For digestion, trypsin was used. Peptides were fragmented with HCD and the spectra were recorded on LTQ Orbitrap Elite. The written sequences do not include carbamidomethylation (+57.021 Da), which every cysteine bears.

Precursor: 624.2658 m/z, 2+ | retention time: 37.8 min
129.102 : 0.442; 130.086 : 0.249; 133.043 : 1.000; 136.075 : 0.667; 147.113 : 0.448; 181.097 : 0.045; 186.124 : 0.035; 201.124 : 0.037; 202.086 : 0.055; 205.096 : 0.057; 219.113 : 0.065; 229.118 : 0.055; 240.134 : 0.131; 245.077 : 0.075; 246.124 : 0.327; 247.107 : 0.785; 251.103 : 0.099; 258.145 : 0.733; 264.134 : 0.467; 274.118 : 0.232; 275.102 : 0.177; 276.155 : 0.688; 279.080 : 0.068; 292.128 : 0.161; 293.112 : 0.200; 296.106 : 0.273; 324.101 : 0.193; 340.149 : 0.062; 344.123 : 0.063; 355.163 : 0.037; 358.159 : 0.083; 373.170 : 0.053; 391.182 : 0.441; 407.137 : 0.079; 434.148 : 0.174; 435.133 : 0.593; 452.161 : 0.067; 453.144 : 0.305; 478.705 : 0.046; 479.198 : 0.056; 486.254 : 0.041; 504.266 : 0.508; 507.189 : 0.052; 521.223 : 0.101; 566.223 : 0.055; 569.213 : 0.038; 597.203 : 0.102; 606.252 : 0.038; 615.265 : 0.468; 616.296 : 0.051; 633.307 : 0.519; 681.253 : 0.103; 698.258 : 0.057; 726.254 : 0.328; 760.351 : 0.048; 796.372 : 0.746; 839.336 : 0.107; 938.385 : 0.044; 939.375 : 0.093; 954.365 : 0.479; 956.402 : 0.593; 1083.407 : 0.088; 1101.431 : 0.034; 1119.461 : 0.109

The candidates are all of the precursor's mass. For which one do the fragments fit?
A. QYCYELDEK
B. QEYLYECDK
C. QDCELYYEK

Candidate A, QYCYELDEK.

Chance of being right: 0.99
Fragment annotation: 147.11 y1, 276.16 y2, 391.18 y3, 504.27 y4, 633.31 y5, 796.37 y6, 956.40 y7, 478.71 y7++, 1119.46 y8, 292.13 b2, 452.16 b3, 129.10 y1-H2O, 130.09 y1-NH3, 258.15 y2-H2O, 373.17 y3-H2O, 486.25 y4-H2O, 938.39 y7-H2O, 939.38 y7-NH3, 274.12 b2-H2O, 275.10 b2-NH3, 434.15 b3-H2O, 435.13 b3-NH3, 726.25 b5-H2O, 839.34 b6-H2O, 954.37 b7-H2O, 1083.41 b8-H2O, 264.13 a2, 615.27 prec-H2O++, 201.12 LD-CO internal, 229.12 LD internal, 245.08 DE internal, 293.11 YE internal, 296.11 YC-CO internal, 324.10 YC internal, 340.15 ELD-H2O internal, 358.16 ELD internal, 453.14 CYE internal, 521.22 YELD internal, 566.22 CYEL internal, 133.04 Imm-C(cam), 136.08 Imm-Y